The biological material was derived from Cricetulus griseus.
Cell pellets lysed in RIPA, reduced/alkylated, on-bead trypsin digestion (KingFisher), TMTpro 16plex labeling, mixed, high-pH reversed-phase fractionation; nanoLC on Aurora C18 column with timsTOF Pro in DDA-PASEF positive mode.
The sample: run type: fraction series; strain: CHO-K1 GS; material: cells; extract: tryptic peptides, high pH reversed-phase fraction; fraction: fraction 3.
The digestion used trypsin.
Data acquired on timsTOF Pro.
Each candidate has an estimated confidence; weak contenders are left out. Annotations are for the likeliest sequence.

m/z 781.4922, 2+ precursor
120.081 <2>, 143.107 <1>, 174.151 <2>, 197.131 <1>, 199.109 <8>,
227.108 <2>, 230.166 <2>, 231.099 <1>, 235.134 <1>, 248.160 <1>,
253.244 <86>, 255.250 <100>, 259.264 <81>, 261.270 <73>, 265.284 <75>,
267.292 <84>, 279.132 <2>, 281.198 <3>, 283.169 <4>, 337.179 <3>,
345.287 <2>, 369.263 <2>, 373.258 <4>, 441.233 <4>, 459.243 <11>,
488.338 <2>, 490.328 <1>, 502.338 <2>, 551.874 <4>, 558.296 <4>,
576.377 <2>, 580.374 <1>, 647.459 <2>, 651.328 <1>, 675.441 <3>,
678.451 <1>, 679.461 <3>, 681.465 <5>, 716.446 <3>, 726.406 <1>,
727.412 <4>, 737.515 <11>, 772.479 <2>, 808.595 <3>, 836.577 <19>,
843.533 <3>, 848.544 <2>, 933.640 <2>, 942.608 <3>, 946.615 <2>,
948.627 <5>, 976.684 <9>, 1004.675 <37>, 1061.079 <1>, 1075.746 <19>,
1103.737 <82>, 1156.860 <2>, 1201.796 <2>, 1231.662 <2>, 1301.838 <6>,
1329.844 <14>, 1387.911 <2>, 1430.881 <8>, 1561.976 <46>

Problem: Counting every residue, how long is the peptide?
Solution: It contains 9 residues.

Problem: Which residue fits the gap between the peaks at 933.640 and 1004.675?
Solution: Gap of 71.035 observed, consistent with residue mass 71.037 for alanine (A).

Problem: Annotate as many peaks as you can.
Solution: 441.233 (y4-H2O) | 459.243 (y4) | 726.406 (y7) | 737.515 (b1) | 772.479 (precursor-H2O++) | 808.595 (a2) | 836.577 (b2) | 933.640 (b3) | 976.684 (a4) | 1004.675 (b4) | 1075.746 (a5) | 1103.737 (b5) | 1301.838 (a7) | 1329.844 (b7) | 1430.881 (b8) | 1561.976 (precursor)

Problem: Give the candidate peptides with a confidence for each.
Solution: (+304.21)-K(+304.21)VPAVPETL
Est. probability: 99%
Runners-up: none close

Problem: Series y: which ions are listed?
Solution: y4 and y7.

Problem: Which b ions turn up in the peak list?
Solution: b1, b2, b3, b4, b5, b7 and b8.

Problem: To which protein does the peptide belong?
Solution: Large ribosomal subunit protein uL30 (Rpl7, A0A8C2QMC9), residues 10 to 18 (not unique: other genes encoding it, 7).